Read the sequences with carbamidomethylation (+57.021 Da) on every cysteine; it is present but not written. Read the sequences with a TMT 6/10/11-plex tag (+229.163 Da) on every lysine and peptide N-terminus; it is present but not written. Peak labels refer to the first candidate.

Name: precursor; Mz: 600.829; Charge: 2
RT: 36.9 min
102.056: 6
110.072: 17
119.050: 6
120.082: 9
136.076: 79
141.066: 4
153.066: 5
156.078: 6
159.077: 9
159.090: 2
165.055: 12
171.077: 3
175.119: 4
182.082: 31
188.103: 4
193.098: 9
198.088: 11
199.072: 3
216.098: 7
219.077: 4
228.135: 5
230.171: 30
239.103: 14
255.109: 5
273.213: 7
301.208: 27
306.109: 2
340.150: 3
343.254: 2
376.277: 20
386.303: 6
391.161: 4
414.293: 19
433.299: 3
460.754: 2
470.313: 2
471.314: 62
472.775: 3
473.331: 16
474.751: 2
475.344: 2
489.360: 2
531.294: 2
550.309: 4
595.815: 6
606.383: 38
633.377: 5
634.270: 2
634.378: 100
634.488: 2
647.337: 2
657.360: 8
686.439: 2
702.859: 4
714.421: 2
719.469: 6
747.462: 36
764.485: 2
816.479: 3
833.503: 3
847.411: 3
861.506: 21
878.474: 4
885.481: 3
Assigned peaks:
| m/z | ion |
|---|---|
| 182.08 | y1 +Y |
| 239.10 | y2 +G |
| 340.15 | y3 +T |
| 301.21 | b1 +A |
| 414.29 | b2 +I |
| 471.31 | b3 +G |
| 634.38 | b4 +Y |
| 747.46 | b5 +L |
| 861.51 | b6 +N |
| 273.21 | a1 |
| 606.38 | a4 |
| 719.47 | a5 |
| 141.07 | int. TG-H2O |
| 159.08 | int. TG |
| 188.10 | int. NT-CO |
| 198.09 | int. NT-H2O |
| 216.10 | int. NT |
| 228.14 | int. LN |
| 136.08 | Y immonium |
| 230.17 | tag ion |
Sequences that fit: {"AIGYLNTGY": "confident, 99%"}
Mods: only the fixed ones | Explained intensity: 71% | Bonds covered: 8 of 8 | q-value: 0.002 | Source protein: Alpha-2-macroglobulin (A2M, P01023) | Residues: 1004-1012 | Residues the ladder does not order: none

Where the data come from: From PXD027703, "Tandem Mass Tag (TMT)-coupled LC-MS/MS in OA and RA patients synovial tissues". Source organism: Homo sapiens. Sample conditions: run type: fraction series; material: synovial tissue; mixed groups: rheumatoid arthritis pools and osteoarthritis pools; extract: high pH reversed-phase peptide fraction. Enzyme: trypsin. Measured on Q Exactive (HCD).